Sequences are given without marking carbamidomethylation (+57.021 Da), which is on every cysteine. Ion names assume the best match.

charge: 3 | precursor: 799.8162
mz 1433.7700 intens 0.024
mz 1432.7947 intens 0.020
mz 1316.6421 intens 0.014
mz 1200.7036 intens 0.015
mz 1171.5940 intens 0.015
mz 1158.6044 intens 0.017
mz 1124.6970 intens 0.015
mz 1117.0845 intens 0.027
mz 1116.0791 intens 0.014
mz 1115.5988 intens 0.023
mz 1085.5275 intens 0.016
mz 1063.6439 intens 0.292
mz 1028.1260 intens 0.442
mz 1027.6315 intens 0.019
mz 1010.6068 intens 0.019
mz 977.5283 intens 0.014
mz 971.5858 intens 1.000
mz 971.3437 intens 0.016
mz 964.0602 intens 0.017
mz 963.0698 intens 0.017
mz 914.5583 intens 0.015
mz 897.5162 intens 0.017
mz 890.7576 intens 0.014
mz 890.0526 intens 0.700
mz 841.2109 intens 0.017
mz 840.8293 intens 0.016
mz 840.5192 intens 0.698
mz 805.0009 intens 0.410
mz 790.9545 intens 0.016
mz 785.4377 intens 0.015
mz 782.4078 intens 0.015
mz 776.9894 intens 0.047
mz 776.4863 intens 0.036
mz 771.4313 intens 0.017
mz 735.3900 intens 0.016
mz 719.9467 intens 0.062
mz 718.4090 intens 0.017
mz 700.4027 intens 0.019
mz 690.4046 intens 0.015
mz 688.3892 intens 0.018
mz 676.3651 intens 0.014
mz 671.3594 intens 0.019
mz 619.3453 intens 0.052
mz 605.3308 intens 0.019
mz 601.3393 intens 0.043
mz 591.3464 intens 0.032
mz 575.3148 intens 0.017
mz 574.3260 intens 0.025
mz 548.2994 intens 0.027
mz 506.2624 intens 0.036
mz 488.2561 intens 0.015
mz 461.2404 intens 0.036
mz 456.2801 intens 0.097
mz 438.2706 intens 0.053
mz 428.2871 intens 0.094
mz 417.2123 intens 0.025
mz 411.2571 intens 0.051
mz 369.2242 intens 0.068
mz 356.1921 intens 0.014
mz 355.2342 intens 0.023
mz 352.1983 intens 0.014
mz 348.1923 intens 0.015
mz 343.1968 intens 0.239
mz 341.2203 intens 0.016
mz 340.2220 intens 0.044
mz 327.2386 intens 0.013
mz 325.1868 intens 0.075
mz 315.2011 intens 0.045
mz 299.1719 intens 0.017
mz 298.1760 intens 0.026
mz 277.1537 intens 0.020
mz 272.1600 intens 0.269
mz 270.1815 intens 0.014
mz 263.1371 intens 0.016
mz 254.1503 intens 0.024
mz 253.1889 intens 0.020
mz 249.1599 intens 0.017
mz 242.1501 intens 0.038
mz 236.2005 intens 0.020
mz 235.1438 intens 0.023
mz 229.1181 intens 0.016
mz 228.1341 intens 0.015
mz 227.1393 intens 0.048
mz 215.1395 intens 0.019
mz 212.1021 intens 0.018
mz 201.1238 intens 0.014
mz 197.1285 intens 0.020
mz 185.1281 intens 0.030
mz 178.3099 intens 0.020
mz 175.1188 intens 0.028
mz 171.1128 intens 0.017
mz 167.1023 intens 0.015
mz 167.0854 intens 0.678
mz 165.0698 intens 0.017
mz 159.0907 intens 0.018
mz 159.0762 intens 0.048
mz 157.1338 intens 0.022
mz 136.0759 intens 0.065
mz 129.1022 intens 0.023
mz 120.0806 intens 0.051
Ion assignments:
175.1188	y1
369.2242	y3
688.3892	y5
914.5583	y7
1027.6315	y8
719.9467	y12(2+)
776.4863	y13(2+)
805.0009	y14(2+)
840.5192	y15(2+)
890.0526	y16(2+)
971.5858	y17(2+)
1028.1260	y18(2+)
159.0762	b2
272.1600	b3
343.1968	b4
456.2801	b5
619.3453	b6
718.4090	b7
1063.6439	b20(2+)
352.1983	y3-NH3
671.3594	y5-NH3
1010.6068	y8-NH3
963.0698	y17-NH3(2+)
254.1503	b3-H2O
325.1868	b4-H2O
438.2706	b5-H2O
601.3393	b6-H2O
700.4027	b7-H2O
771.4313	b8-H2O
315.2011	a4
428.2871	a5
591.3464	a6
157.1338	int. LA-CO
171.1128	int. GL
185.1281	int. LA
228.1341	int. LN
235.1438	int. YV-CO
242.1501	int. GLA
249.1599	int. LY-CO
263.1371	int. YV
277.1537	int. LY
299.1719	int. LNA
341.2203	int. VAGL
348.1923	int. ALY
355.2342	int. GLAL
356.1921	int. AGLN
136.0759	immonium Y
776.9894	y13(2+) iso1
Match: TGLALYVAGLNALLLLLYRPPR [0.99]
Molecular formula: C114H189N29O27
Mass error: -1.7 ppm
Bond coverage: 15 of 21
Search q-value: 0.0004
Observed mass: 2396.427 Da
Residues whose order the peaks leave open: T1-G2, N11-L14, Y18-R19

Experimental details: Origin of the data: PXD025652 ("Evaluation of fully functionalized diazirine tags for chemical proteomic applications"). Sample from Homo sapiens. The protein sample was treated with trypsin for digestion. MS2 spectra: HCD, acquired on Orbitrap Fusion Lumos.